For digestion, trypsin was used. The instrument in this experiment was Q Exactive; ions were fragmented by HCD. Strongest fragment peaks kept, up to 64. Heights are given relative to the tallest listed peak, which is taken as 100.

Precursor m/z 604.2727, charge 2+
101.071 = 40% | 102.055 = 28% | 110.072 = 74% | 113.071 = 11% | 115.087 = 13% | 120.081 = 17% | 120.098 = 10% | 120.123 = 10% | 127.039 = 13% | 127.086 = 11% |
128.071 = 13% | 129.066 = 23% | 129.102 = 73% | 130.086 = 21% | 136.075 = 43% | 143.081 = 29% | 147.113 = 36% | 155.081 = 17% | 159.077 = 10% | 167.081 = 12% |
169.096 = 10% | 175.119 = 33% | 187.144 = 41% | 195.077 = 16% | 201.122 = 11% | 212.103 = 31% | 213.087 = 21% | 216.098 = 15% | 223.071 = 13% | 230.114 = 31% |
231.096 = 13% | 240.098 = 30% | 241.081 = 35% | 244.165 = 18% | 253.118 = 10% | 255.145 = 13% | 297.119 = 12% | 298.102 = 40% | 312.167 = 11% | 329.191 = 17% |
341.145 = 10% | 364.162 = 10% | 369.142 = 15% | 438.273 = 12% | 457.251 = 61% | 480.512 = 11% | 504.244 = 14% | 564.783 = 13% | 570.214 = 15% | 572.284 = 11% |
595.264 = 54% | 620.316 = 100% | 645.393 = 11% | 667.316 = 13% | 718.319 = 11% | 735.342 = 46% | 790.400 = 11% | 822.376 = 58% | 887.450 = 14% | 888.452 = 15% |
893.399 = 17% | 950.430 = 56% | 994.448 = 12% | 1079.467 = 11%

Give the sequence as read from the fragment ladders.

The precursor at m/z 604.2727 with charge 2+ has a neutral mass of 1206.531 Da.

Take water plus a proton (19.018) as the start and read the y series from the C-terminus:
y1 175.119: +156.101 = R
y3 329.191: +154.072 = possibly G + P (order not shown)
y 457.251: +128.060 = possibly Q, or A + G (order not shown)
y 620.316: +163.065 = Y
y 735.342: +115.026 = tentatively D
y 822.376: +87.034 = S
y 893.399: +71.023 = A
y 950.430: +57.031 = G
y 1079.467: +129.037 = E
Beyond the last y ion, up to the whole peptide (MH+): 128.07 = Q

Result: QEGAS[gap 115.026]Y[gap 128.060][gap 154.072]R, incomplete where a mass is shown.

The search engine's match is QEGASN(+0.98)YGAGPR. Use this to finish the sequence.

- N(+0.98): calculated 115.027, observed 115.026
- GA: calculated 128.059, observed 128.060
- GP: calculated 154.074, observed 154.072
Whole peptide: calculated 1206.527 Da, measured 1206.531.

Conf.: 99%
Peak annotations:
mz,ion
101.07,a(1)
102.06,immonium E
127.09,internal GP-CO
129.07,internal GA
136.08,immonium Y
155.08,internal GP
159.08,internal AS
175.12,y(1)
216.10,internal GAS
230.11,a(2)
240.10,b(2)-H2O
241.08,b(2)-NH3
255.15,y(2)-NH3
297.12,b(3)-H2O
298.10,b(3)-NH3
312.17,y(3)-NH3
329.19,y(3)
369.14,b(4)-NH3
457.25,y(5)
570.21,b(6)-H2O
595.26,parent-H2O++
620.32,y(6)
718.32,y(7)-NH3
735.34,y(7)
822.38,y(8)
893.40,y(9)
950.43,y(10)
1079.47,y(11)